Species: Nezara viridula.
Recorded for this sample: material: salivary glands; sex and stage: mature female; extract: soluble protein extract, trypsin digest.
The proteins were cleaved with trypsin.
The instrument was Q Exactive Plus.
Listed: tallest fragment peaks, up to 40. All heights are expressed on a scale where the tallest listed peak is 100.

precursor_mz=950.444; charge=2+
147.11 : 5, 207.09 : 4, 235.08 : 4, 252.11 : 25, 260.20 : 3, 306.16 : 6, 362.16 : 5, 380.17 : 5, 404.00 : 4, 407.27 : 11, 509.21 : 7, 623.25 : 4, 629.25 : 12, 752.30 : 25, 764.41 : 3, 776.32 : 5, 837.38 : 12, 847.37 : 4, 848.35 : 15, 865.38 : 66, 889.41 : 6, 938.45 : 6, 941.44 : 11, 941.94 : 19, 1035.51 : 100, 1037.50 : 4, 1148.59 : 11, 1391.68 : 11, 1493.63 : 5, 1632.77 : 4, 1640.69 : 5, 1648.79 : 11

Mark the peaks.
{"147.11": "y1+", "235.08": "b2-NH3+", "252.11": "b2+", "260.20": "y2+", "362.16": "b3-H2O+", "380.17": "b3+", "407.27": "y3+", "509.21": "b4+", "623.25": "b5+", "629.25": "internal PSSNQD", "752.30": "b6+", "837.38": "a7+", "847.37": "b7-H2O+", "848.35": "b7-NH3+", "865.38": "b7+", "938.45": "y8+", "941.44": "p-H2O++", "941.94": "p-NH3++", "1035.51": "y9+", "1148.59": "y10+", "1391.68": "y12+", "1493.63": "b13+", "1640.69": "b14+", "1648.79": "y14+"}

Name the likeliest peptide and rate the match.
- HNQENEIPSSNQDFIK 99%

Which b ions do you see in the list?
b2, b3, b4, b5, b6, b7, b13 and b14.